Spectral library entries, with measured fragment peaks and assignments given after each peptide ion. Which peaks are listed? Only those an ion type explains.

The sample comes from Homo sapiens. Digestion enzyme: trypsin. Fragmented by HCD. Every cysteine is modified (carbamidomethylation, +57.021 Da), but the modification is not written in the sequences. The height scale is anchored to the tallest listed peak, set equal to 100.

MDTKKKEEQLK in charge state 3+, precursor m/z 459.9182
m/z: 101.0716 y: 2 ion: Imm-Q
m/z: 102.0557 y: 2 ion: Imm-E
m/z: 104.0533 y: 76 ion: Imm-M
m/z: 129.1025 y: 69 ion: y1-H2O
m/z: 130.0865 y: 16 ion: y1-NH3
m/z: 147.1129 y: 22 ion: y1
m/z: 189.0874 y: 2 ion: int DT-CO
m/z: 199.0719 y: 2 ion: int DT-H2O
m/z: 212.1394 y: 3 ion: int TK-H2O
m/z: 217.0824 y: 2 ion: int DT
m/z: 219.0799 y: 11 ion: a2
m/z: 230.1502 y: 9 ion: int TK
m/z: 242.1867 y: 2 ion: y2-H2O
m/z: 247.0748 y: 16 ion: b2
m/z: 257.1976 y: 5 ion: int KK
m/z: 260.1971 y: 6 ion: y2
m/z: 358.2454 y: 2 ion: int TKK
m/z: 366.7082 y: 3 ion: b6^2
m/z: 370.2453 y: 3 ion: y3-H2O
m/z: 377.8962 y: 10 ion: y9^3
m/z: 379.2091 y: 3 ion: y6-NH3^2
m/z: 387.7224 y: 3 ion: y6^2
m/z: 388.2563 y: 4 ion: y3
m/z: 416.2383 y: 5 ion: y10^3
m/z: 443.2580 y: 2 ion: y7-NH3^2
m/z: 451.7693 y: 6 ion: y7^2
m/z: 453.9164 y: 8 ion: prec-H2O^3
m/z: 454.2486 y: 10 ion: prec-H2O^3 isotope
m/z: 473.2725 y: 3 ion: int DTKK
m/z: 495.7508 y: 1 ion: b8^2
m/z: 499.2879 y: 2 ion: y4-H2O
m/z: 506.8119 y: 2 ion: y8-H2O^2
m/z: 515.8169 y: 11 ion: y8^2
m/z: 517.2983 y: 7 ion: y4
m/z: 551.2653 y: 2 ion: b9-NH3^2
m/z: 557.3357 y: 6 ion: y9-H2O^2
m/z: 559.7774 y: 3 ion: b9^2
m/z: 566.3408 y: 54 ion: y9^2
m/z: 607.3203 y: 2 ion: b10-H2O^2
m/z: 614.8492 y: 18 ion: y10-H2O^2
m/z: 615.3478 y: 18 ion: y10-H2O^2 isotope
m/z: 616.3195 y: 6 ion: b10^2
m/z: 623.8545 y: 100 ion: y10^2
m/z: 628.3323 y: 3 ion: y5-H2O
m/z: 646.3412 y: 12 ion: y5
m/z: 756.4265 y: 3 ion: y6-H2O
m/z: 774.4370 y: 14 ion: y6
m/z: 884.5208 y: 3 ion: y7-H2O
m/z: 902.5310 y: 14 ion: y7
m/z: 1030.6235 y: 2 ion: y8
P(correct): 99%

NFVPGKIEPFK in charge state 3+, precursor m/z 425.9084
m/z: 120.0812 y: 10 ion: Imm-F
m/z: 129.1026 y: 7 ion: y1-H2O
m/z: 130.0866 y: 3 ion: y1-NH3
m/z: 147.1129 y: 5 ion: y1
m/z: 186.1231 y: 1 ion: int GK
m/z: 219.1495 y: 4 ion: int FV-CO
m/z: 234.1239 y: 27 ion: a2
m/z: 245.0920 y: 2 ion: b2-NH3
m/z: 247.1437 y: 1 ion: int FV
m/z: 262.1187 y: 14 ion: b2
m/z: 283.1773 y: 4 ion: int PGK
m/z: 294.1810 y: 3 ion: y2
m/z: 305.8486 y: 6 ion: y8^3
m/z: 361.1869 y: 8 ion: b3
m/z: 381.2316 y: 2 ion: y6^2
m/z: 391.2342 y: 8 ion: y3
m/z: 396.2596 y: 1 ion: int PGKI
m/z: 409.7425 y: 3 ion: y7^2
m/z: 420.2346 y: 1 ion: prec-NH3^3
m/z: 449.2644 y: 1 ion: y8-H2O^2
m/z: 458.2691 y: 100 ion: y8^2
m/z: 502.2672 y: 1 ion: y4-H2O
m/z: 507.8027 y: 18 ion: y9^2
m/z: 520.2787 y: 1 ion: y4
m/z: 525.3046 y: 3 ion: int PGKIE
m/z: 581.3409 y: 2 ion: y10^2
m/z: 633.3614 y: 3 ion: y5
m/z: 761.4609 y: 2 ion: y6
m/z: 818.4763 y: 5 ion: y7
m/z: 915.5246 y: 3 ion: y8
P(correct): 99%

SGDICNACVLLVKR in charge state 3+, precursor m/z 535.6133
m/z: 117.0662 y: 29 ion: a2
m/z: 127.0505 y: 8 ion: b2-H2O
m/z: 133.0433 y: 38 ion: Imm-C(cam)
m/z: 145.0609 y: 54 ion: b2
m/z: 158.0928 y: 6 ion: y1-NH3
m/z: 175.1192 y: 56 ion: y1
m/z: 260.0879 y: 100 ion: b3
m/z: 303.2144 y: 16 ion: y2
m/z: 314.7292 y: 6 ion: y5^2
m/z: 345.1773 y: 20 ion: a4
m/z: 346.1188 y: 20 ion: int CNA
m/z: 373.1717 y: 7 ion: b4
m/z: 402.2823 y: 30 ion: y3
m/z: 444.2786 y: 11 ion: y7^2
m/z: 479.7987 y: 14 ion: y8^2
m/z: 515.3671 y: 36 ion: y4
m/z: 608.3226 y: 25 ion: y10-NH3^2
m/z: 616.8345 y: 88 ion: y10^2
m/z: 628.4508 y: 50 ion: y5
m/z: 673.3755 y: 20 ion: y11^2
m/z: 727.5200 y: 32 ion: y6
m/z: 730.8887 y: 18 ion: y12^2
m/z: 759.3978 y: 8 ion: y13^2
m/z: 887.5496 y: 36 ion: y7
m/z: 958.5875 y: 20 ion: y8
m/z: 1072.6309 y: 13 ion: y9
m/z: 1232.6577 y: 4 ion: y10
P(correct): 99%